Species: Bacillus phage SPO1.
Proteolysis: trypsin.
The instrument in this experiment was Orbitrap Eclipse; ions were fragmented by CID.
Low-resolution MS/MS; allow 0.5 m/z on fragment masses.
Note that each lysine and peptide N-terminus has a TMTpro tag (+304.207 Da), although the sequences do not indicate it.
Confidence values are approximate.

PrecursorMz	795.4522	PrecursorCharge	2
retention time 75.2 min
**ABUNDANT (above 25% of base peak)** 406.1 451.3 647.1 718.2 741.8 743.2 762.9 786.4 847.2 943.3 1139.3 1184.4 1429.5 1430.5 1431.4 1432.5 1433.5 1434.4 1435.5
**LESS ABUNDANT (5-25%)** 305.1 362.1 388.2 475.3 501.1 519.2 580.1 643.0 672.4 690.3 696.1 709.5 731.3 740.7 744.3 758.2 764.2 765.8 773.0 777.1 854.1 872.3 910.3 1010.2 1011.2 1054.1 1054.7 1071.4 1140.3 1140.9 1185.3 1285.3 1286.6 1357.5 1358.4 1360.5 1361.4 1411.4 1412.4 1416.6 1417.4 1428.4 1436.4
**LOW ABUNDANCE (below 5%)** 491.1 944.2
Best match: TLQAEYEK
Reliability: confident
Formula: C59[13C]14H118N12[15N]4O22; Monoisotopic mass: 1588.8958 Da; Error: -3.7 ppm; Observed mass: 1588.890 Da; Order not fixed by the main ion series: none
Identified fragments:
451.3 → y1
580.1 → y2
743.2 → y3
872.3 → y4
943.3 → y5
1071.4 → y6
1184.4 → y7
406.1 → b1
519.2 → b2
647.1 → b3
718.2 → b4
847.2 → b5
1010.2 → b6
1139.3 → b7
854.1 → y4-H2O
501.1 → b2-H2O
491.1 → a2
690.3 → a4
786.4 → p-H2O++
744.3 → y3 isotope
944.2 → y5 isotope
1011.2 → b6 isotope
1140.3 → b7 isotope
1185.3 → y7 isotope